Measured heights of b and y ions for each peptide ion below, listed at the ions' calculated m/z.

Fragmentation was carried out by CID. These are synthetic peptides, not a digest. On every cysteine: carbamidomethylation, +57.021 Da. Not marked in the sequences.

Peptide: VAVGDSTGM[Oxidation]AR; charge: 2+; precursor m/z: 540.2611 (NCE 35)
1) 171.113 <700> "b(2)"
2) 175.119 <200> "y(1)"
3) 246.156 <400> "y(2)"
4) 270.181 <900> "b(3)"
5) 327.203 <400> "b(4)"
6) 393.191 <200> "y(3)"
7) 442.230 <900> "b(5)"
8) 450.213 <1899> "y(4)"
9) 455.208 <9999> "y(9)(2+)"
10) 490.727 <1300> "y(10)(2+)"
11) 529.262 <500> "b(6)"
12) 551.261 <1100> "y(5)"
13) 630.309 <500> "b(7)"
14) 638.293 <1800> "y(6)"
15) 753.320 <1300> "y(7)"
16) 810.341 <4799> "y(8)"
17) 834.366 <200> "b(9)"
18) 905.403 <200> "b(10)"
19) 909.409 <1600> "y(9)"
20) 980.447 <100> "y(10)"

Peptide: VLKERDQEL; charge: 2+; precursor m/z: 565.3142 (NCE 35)
1) 213.160 <900> "b(2)"
2) 261.145 <200> "y(2)"
3) 341.255 <200> "b(3)"
4) 371.216 <3601> "b(6)(2+)"
5) 389.203 <2099> "y(3)"
6) 435.246 <700> "b(7)(2+)"
7) 459.238 <9999> "y(7)(2+)"
8) 470.297 <900> "b(4)"
9) 499.767 <5400> "b(8)(2+)"
10) 504.230 <100> "y(4)"
11) 515.780 <3899> "y(8)(2+)"
12) 626.398 <400> "b(5)"
13) 660.331 <1600> "y(5)"
14) 741.425 <8197> "b(6)"
15) 789.374 <3798> "y(6)"
16) 869.484 <1000> "b(7)"
17) 917.469 <4099> "y(7)"
18) 998.527 <200> "b(8)"
19) 1030.553 <200> "y(8)"

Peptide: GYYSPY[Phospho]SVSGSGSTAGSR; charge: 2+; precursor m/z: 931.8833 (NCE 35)
1) 319.172 <500> "y(3)"
2) 384.155 <400> "b(3)"
3) 390.210 <400> "y(4)"
4) 471.187 <1100> "b(4)"
5) 491.257 <500> "y(5)"
6) 568.240 <100> "b(5)"
7) 578.289 <400> "y(6)"
8) 635.311 <1800> "y(7)"
9) 696.793 <8598> "y(14)(2+)"
10) 722.343 <1400> "y(8)"
11) 740.309 <9999> "y(15)(2+)"
12) 779.364 <3100> "y(9)"
13) 811.270 <500> "b(6)"
14) 821.841 <3000> "y(16)(2+)"
15) 866.396 <5497> "y(10)"
16) 898.302 <200> "b(7)"
17) 965.465 <700> "y(11)"
18) 997.370 <1500> "b(8)"
19) 1052.497 <1700> "y(12)"
20) 1084.402 <700> "b(9)"
21) 1141.424 <300> "b(10)"
22) 1228.456 <400> "b(11)"
23) 1285.477 <200> "b(12)"
24) 1295.526 <500> "y(13)"
25) 1372.509 <200> "b(13)"
26) 1392.579 <5698> "y(14)"
27) 1473.557 <200> "b(14)"
28) 1479.611 <1600> "y(15)"
29) 1544.594 <200> "b(15)"
30) 1688.648 <200> "b(17)"

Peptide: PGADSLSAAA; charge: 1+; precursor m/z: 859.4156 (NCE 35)
1) 341.146 <6899> "b(4)"
2) 428.178 <900> "b(5)"
3) 519.277 <400> "y(6)"
4) 541.262 <1700> "b(6)"
5) 628.294 <1700> "b(7)"
6) 634.304 <300> "y(7)"
7) 699.331 <4899> "b(8)"
8) 762.363 <100> "y(9)"
9) 770.368 <9999> "b(9)"

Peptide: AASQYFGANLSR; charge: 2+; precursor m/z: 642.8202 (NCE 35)
1) 230.114 <286> "b(3)"
2) 262.151 <1428> "y(2)"
3) 358.172 <857> "b(4)"
4) 375.235 <857> "y(3)"
5) 382.706 <571> "y(7)(2+)"
6) 489.278 <2571> "y(4)"
7) 521.235 <3713> "b(5)"
8) 528.267 <1999> "y(9)(2+)"
9) 560.315 <2285> "y(5)"
10) 571.783 <4855> "y(10)(2+)"
11) 607.302 <1714> "y(11)(2+)"
12) 617.337 <8285> "y(6)"
13) 668.304 <1714> "b(6)"
14) 725.325 <857> "b(7)"
15) 764.405 <9999> "y(7)"
16) 796.362 <1428> "b(8)"
17) 910.405 <571> "b(9)"
18) 927.468 <5141> "y(8)"
19) 1023.489 <1999> "b(10)"
20) 1055.527 <571> "y(9)"
21) 1110.521 <571> "b(11)"
22) 1142.559 <571> "y(10)"

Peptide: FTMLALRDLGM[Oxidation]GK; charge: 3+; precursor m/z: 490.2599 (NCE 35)
1) 176.088 <800> "y(3)(2+)"
2) 249.123 <1000> "b(2)"
3) 380.164 <100> "b(3)"
4) 396.705 <100> "y(7)(2+)"
5) 408.191 <200> "y(4)"
6) 417.239 <200> "b(7)(2+)"
7) 453.247 <400> "y(8)(2+)"
8) 474.752 <200> "b(8)(2+)"
9) 521.275 <100> "y(5)"
10) 545.308 <1200> "y(10)(2+)"
11) 610.828 <9999> "y(11)(2+)"
12) 636.302 <300> "y(6)"
13) 661.352 <1200> "y(12)(2+)"
14) 661.833 <700> "b(12)(2+)"

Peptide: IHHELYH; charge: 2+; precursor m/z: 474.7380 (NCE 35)
1) 156.077 <900> "y(1)"
2) 251.150 <7201> "b(2)"
3) 259.130 <200> "b(4)(2+)"
4) 319.140 <600> "y(2)"
5) 349.666 <500> "y(5)(2+)"
6) 388.209 <1000> "b(3)"
7) 397.203 <3000> "b(6)(2+)"
8) 418.196 <3899> "y(6)(2+)"
9) 432.224 <1000> "y(3)"
10) 517.252 <300> "b(4)"
11) 561.267 <1400> "y(4)"
12) 630.336 <600> "b(5)"
13) 698.326 <9999> "y(5)"
14) 793.399 <1899> "b(6)"
15) 835.385 <200> "y(6)"

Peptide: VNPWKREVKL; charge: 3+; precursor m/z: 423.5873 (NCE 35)
1) 214.119 <600> "b(2)"
2) 391.227 <400> "b(6)(2+)"
3) 528.322 <9999> "y(8)(2+)"
4) 569.330 <400> "b(9)(2+)"
5) 585.343 <500> "y(9)(2+)"

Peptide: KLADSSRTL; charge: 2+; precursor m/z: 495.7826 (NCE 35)
1) 233.150 <200> "y(2)"
2) 242.186 <800> "b(2)"
3) 313.223 <300> "b(3)"
4) 379.711 <300> "b(7)(2+)"
5) 389.251 <200> "y(3)"
6) 428.250 <2800> "b(4)"
7) 430.235 <700> "b(8)(2+)"
8) 431.735 <300> "y(8)(2+)"
9) 476.283 <600> "y(4)"
10) 515.282 <100> "b(5)"
11) 563.315 <5000> "y(5)"
12) 678.342 <2300> "y(6)"
13) 749.379 <9999> "y(7)"
14) 862.463 <6298> "y(8)"

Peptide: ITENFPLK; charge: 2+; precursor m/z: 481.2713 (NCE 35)
1) 147.113 <400> "y(1)"
2) 215.139 <2700> "b(2)"
3) 260.197 <900> "y(2)"
4) 344.182 <100> "b(3)"
5) 357.250 <1899> "y(3)"
6) 374.205 <300> "y(6)(2+)"
7) 424.729 <1100> "y(7)(2+)"
8) 458.225 <1100> "b(4)"
9) 504.318 <800> "y(4)"
10) 605.293 <500> "b(5)"
11) 618.361 <1600> "y(5)"
12) 702.346 <800> "b(6)"
13) 747.404 <9999> "y(6)"
14) 815.430 <700> "b(7)"
15) 848.451 <3701> "y(7)"

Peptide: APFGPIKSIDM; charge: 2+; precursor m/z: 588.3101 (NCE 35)
1) 169.097 <200> "b(2)"
2) 265.085 <3300> "y(2)"
3) 316.166 <1400> "b(3)"
4) 373.187 <2300> "b(4)"
5) 378.169 <200> "y(3)"
6) 402.220 <1999> "y(7)(2+)"
7) 456.271 <200> "b(9)(2+)"
8) 465.201 <400> "y(4)"
9) 470.240 <300> "b(5)"
10) 504.265 <2500> "y(9)(2+)"
11) 513.785 <9999> "b(10)(2+)"
12) 552.792 <7900> "y(10)(2+)"
13) 583.324 <100> "b(6)"
14) 593.296 <600> "y(5)"
15) 706.380 <300> "y(6)"
16) 711.419 <1999> "b(7)"
17) 798.451 <400> "b(8)"
18) 803.433 <4799> "y(7)"
19) 860.455 <5000> "y(8)"
20) 911.535 <5297> "b(9)"
21) 1007.523 <3300> "y(9)"
22) 1026.562 <2199> "b(10)"

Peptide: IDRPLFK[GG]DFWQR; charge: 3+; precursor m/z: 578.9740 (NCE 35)
1) 175.119 <600> "y(1)"
2) 229.118 <600> "b(2)"
3) 245.132 <100> "y(3)(2+)"
4) 298.182 <200> "b(5)(2+)"
5) 303.178 <1600> "y(2)"
6) 318.666 <700> "y(4)(2+)"
7) 371.716 <300> "b(6)(2+)"
8) 376.180 <300> "y(5)(2+)"
9) 385.219 <1800> "b(3)"
10) 482.272 <400> "b(4)"
11) 489.257 <5698> "y(3)"
12) 492.785 <5497> "b(7)(2+)"
13) 497.249 <3300> "y(6)(2+)"
14) 550.298 <9999> "b(8)(2+)"
15) 570.783 <5497> "y(7)(2+)"
16) 595.356 <2400> "b(5)"
17) 623.833 <1300> "b(9)(2+)"
18) 627.325 <300> "y(8)(2+)"
19) 636.325 <4199> "y(4)"
20) 675.851 <2099> "y(9)(2+)"
21) 716.872 <900> "b(10)(2+)"
22) 742.425 <4199> "b(6)"
23) 751.352 <6000> "y(5)"
24) 753.902 <3401> "y(10)(2+)"
25) 780.902 <1500> "b(11)(2+)"
26) 811.415 <3300> "y(11)(2+)"
27) 984.562 <400> "b(7)"
28) 993.490 <500> "y(6)"
29) 1099.589 <200> "b(8)"
30) 1140.558 <100> "y(7)"

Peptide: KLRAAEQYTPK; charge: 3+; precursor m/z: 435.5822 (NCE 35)
1) 147.113 <267> "y(1)"
2) 244.166 <1466> "y(2)"
3) 318.671 <133> "y(5)(2+)"
4) 335.206 <666> "b(6)(2+)"
5) 345.213 <533> "y(3)"
6) 399.235 <400> "b(7)(2+)"
7) 418.711 <1067> "y(7)(2+)"
8) 480.767 <400> "b(8)(2+)"
9) 508.277 <1333> "y(4)"
10) 531.291 <1067> "b(9)(2+)"
11) 532.280 <1466> "y(9)(2+)"
12) 540.362 <133> "b(5)"
13) 579.817 <1866> "b(10)(2+)"
14) 588.822 <9999> "y(10)(2+)"
15) 636.335 <933> "y(5)"
16) 669.404 <267> "b(6)"
17) 765.378 <133> "y(6)"